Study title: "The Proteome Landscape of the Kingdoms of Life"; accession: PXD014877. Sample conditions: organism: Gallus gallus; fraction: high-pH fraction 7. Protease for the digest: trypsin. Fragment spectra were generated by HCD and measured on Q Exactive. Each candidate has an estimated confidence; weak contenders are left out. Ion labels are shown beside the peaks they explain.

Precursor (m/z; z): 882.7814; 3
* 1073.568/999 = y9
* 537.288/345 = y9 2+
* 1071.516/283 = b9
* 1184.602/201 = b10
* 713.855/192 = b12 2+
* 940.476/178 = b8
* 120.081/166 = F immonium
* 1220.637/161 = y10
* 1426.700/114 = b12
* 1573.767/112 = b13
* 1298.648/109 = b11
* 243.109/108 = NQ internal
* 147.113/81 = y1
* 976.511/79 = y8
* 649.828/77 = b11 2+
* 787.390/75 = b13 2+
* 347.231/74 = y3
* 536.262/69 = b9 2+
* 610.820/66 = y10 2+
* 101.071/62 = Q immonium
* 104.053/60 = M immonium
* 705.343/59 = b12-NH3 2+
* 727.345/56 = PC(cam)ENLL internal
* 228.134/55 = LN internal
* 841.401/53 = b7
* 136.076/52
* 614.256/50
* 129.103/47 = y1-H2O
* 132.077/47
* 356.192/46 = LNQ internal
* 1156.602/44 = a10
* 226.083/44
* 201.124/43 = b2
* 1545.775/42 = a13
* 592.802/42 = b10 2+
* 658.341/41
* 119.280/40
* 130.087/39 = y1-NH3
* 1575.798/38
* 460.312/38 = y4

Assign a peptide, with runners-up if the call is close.
LSEERPEVMLNQFPC(cam)ENLLTVK 0.99

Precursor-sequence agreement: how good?
From the calculated m/z, 882.7804, an error of +1.2 ppm follows.

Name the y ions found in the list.
y1, y3, y4, y8, y9 and y10.

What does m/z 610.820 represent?
The annotation at m/z 610.820 is y10 2+, which stands for the last 10 residues (FPCENLLTVK), charge 2+.